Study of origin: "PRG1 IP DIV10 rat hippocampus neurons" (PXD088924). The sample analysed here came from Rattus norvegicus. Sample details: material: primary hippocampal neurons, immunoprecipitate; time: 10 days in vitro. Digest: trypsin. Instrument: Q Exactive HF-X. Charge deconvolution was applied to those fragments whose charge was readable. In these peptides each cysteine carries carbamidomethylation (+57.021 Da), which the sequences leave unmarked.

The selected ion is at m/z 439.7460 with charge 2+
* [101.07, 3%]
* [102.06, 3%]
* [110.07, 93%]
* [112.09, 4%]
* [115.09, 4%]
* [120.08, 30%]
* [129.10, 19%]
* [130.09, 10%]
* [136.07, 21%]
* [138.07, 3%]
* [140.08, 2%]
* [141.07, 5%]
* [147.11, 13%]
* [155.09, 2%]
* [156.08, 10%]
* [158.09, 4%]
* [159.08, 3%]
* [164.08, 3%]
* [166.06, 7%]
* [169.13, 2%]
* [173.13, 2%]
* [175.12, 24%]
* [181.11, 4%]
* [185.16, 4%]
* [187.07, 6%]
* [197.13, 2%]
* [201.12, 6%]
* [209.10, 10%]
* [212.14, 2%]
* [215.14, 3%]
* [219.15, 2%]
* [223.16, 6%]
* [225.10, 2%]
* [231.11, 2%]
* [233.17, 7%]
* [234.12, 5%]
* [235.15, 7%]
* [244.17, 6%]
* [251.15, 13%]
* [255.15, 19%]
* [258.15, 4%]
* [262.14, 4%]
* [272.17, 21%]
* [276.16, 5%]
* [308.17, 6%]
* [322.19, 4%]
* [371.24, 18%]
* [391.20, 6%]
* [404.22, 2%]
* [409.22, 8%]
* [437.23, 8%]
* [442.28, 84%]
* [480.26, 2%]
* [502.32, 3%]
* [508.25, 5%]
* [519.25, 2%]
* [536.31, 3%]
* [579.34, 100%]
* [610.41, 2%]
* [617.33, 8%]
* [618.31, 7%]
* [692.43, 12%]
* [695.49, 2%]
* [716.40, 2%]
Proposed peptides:
* ADLHAVPR | almost certain
PTMs: none | Elemental formula: C38H63N13O11 | Intensity explained: 64% | Bond coverage: 6 of 7 | Species: Rattus norvegicus | Specificity: one end was not made by the enzyme
Annotation:
* [101.07, 3%] <unassigned>
* [102.06, 3%] <unassigned>
* [110.07, 93%] <imm H>
* [112.09, 4%] <imm R-NH3>
* [115.09, 4%] <unassigned>
* [120.08, 30%] <unassigned>
* [129.10, 19%] <unassigned>
* [130.09, 10%] <unassigned>
* [136.07, 21%] <unassigned>
* [138.07, 3%] <unassigned>
* [140.08, 2%] <unassigned>
* [141.07, 5%] <unassigned>
* [147.11, 13%] <unassigned>
* [155.09, 2%] <unassigned>
* [156.08, 10%] <unassigned>
* [158.09, 4%] <y1-NH3>
* [159.08, 3%] <a2>
* [164.08, 3%] <unassigned>
* [166.06, 7%] <unassigned>
* [169.13, 2%] <VP-CO internal>
* [173.13, 2%] <unassigned>
* [175.12, 24%] <y1>
* [181.11, 4%] <HA-CO internal>
* [185.16, 4%] <unassigned>
* [187.07, 6%] <b2>
* [197.13, 2%] <VP internal>
* [201.12, 6%] <unassigned>
* [209.10, 10%] <HA internal>
* [212.14, 2%] <unassigned>
* [215.14, 3%] <unassigned>
* [219.15, 2%] <unassigned>
* [223.16, 6%] <LH-CO internal>
* [225.10, 2%] <unassigned>
* [231.11, 2%] <unassigned>
* [233.17, 7%] <unassigned>
* [234.12, 5%] <unassigned>
* [235.15, 7%] <unassigned>
* [244.17, 6%] <unassigned>
* [251.15, 13%] <LH internal>
* [255.15, 19%] <y2-NH3>
* [258.15, 4%] <unassigned>
* [262.14, 4%] <unassigned>
* [272.17, 21%] <y2>
* [276.16, 5%] <unassigned>
* [308.17, 6%] <HAV internal>
* [322.19, 4%] <LHA internal>
* [371.24, 18%] <y3>
* [391.20, 6%] <unassigned>
* [404.22, 2%] <unassigned>
* [409.22, 8%] <unassigned>
* [437.23, 8%] <unassigned>
* [442.28, 84%] <y4>
* [480.26, 2%] <unassigned>
* [502.32, 3%] <unassigned>
* [508.25, 5%] <b5>
* [519.25, 2%] <unassigned>
* [536.31, 3%] <unassigned>
* [579.34, 100%] <y5>
* [610.41, 2%] <unassigned>
* [617.33, 8%] <unassigned>
* [618.31, 7%] <unassigned>
* [692.43, 12%] <y6>
* [695.49, 2%] <unassigned>
* [716.40, 2%] <unassigned>